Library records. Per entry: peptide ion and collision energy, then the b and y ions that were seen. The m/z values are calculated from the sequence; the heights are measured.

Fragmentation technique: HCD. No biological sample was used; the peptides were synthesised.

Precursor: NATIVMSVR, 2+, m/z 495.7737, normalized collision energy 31
175.119 11 (y1); 186.087 32 (b2);
274.187 1 (y2); 287.135 12 (b3);
296.168 1 (y5^2); 361.219 12 (y3);
400.219 1 (b4); 492.260 43 (y4);
591.328 100 (y5); 704.412 68 (y6);
805.460 89 (y7)

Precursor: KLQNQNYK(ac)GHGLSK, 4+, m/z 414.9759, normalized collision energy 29
147.113 26 (y1); 185.626 4 (b3^2);
234.145 30 (y2); 242.186 25 (b2);
242.648 7 (b4^2); 271.158 11 (y5^2);
299.669 100 (y6^2); 306.677 2 (b5^2);
311.171 6 (y8^3); 347.229 6 (y3);
370.245 34 (b3); 384.722 82 (y7^2);
404.250 46 (y4); 466.253 62 (y8^2);
484.288 17 (b4); 523.275 24 (y9^2);
541.309 15 (y5); 598.331 68 (y6);
612.346 12 (b5); 726.389 6 (b6);
768.436 23 (y7); 931.500 2 (y8)

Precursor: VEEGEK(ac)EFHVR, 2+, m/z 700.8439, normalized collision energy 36
175.119 63 (y1); 229.118 70 (b2);
274.187 39 (y2); 411.246 55 (y3);
429.235 19 (y6^2); 522.267 18 (y8^2);
558.315 81 (y4); 687.357 79 (y5);
857.463 73 (y6); 986.505 19 (y7);
1043.527 100 (y8); 1172.569 90 (y9);
1301.612 20 (y10)

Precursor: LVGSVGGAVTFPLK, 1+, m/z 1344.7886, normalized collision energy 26
357.250 32 (y3); 456.282 5 (b5);
504.318 47 (y4); 605.366 100 (y5);
641.362 23 (b8); 704.434 44 (y6);
740.430 29 (b9); 775.471 13 (y7);
832.493 19 (y8); 841.478 32 (b10);
889.514 69 (y9); 988.546 83 (b11);
1075.615 7 (y11); 1085.599 8 (b12);
1132.636 36 (y12); 1198.683 10 (b13)